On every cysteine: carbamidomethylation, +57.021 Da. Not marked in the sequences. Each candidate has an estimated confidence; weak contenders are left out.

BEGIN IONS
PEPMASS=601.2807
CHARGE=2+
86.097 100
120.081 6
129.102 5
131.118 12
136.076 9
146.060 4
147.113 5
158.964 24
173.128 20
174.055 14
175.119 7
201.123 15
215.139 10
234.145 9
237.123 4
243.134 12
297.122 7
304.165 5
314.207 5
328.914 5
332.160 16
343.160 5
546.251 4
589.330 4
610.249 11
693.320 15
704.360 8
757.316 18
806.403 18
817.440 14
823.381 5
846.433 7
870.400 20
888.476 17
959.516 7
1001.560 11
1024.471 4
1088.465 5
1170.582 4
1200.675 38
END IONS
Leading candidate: IW[+31.9898]LFNM[+15.9949]DSK
Confidence in the match: 0.90
Modified residues: dioxidation on W2 and oxidation on M6
Molecular formula: C54H80N12O17S
Theoretical neutral mass: 1200.5485 Da
Intensity explained: 47%
Bonds covered: 6 of 8
From protein: Putative Copper resistance D domain protein (NCAV_1576, A0A2K5ASY5)
Residues: 614-622
Organism: Candidatus Nitrosocaldus
Observed mass: 1200.547 Da
Residues whose order the peaks leave open: N5-D7
Fragment assignments:
86.097 → Imm-L/I
870.400 → y7+
757.316 → y6+
806.403 → y7-CH4SO+
332.160 → b2+
693.320 → y6-CH4SO+
610.249 → y5+
234.145 → y2+
120.081 → Imm-F
1088.465 → y8+
304.165 → a2+
129.102 → y1-H2O+
147.113 → y1+
546.251 → y5-CH4SO+
1024.471 → y8-CH4SO+

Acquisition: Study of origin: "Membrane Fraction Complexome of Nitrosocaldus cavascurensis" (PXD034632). This one is from Candidatus Nitrosocaldus cavascurensis. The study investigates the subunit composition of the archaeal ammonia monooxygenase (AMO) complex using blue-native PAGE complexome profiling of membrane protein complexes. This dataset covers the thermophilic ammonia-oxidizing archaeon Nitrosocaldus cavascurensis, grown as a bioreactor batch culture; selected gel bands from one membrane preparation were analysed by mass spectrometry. Sample conditions: material: cell membrane fraction; medium: freshwater medium with 1 mM ammonium chloride and 1 mM pyruvate; setting: bioreactor batch culture at 68 °C, pH 7.0; extract: n-dodecyl-beta-D-maltoside solubilized membrane proteins, blue-native PAGE gel bands. The proteins had been digested by trypsin. Tandem mass spectra were obtained on Q Exactive HF. Fragment m/z values are singly charged equivalents where a charge could be assigned, and as recorded otherwise.